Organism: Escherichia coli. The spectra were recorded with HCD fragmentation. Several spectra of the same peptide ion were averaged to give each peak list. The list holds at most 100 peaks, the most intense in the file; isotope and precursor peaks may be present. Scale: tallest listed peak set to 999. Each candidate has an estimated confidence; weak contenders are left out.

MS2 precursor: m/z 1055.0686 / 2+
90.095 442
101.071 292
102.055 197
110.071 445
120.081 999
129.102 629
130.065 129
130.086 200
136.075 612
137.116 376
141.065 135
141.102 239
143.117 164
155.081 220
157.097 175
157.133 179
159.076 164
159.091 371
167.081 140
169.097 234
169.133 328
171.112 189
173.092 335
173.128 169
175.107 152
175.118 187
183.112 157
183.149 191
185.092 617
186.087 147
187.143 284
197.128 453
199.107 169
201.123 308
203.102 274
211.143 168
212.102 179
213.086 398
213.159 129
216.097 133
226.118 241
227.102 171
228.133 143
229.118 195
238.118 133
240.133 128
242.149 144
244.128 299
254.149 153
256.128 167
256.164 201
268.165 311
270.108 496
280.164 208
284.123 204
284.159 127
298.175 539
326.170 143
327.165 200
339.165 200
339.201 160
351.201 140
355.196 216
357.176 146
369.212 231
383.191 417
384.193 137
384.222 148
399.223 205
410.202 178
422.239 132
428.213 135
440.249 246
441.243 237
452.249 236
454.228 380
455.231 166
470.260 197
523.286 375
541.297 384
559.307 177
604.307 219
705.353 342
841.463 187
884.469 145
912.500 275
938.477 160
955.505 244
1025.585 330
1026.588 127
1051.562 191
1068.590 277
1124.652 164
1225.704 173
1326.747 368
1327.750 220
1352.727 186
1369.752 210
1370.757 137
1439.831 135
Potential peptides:
* TT[Carbamyl]LTAAITTVLAK[Carbamyl]TYGGAAR[Carbamyl] (low)
* VAEAVERQLAELPRAETAR (very low)
More than one sequence is compatible with the scan.
Peak assignments (first sequence): imm(Y) = 136.075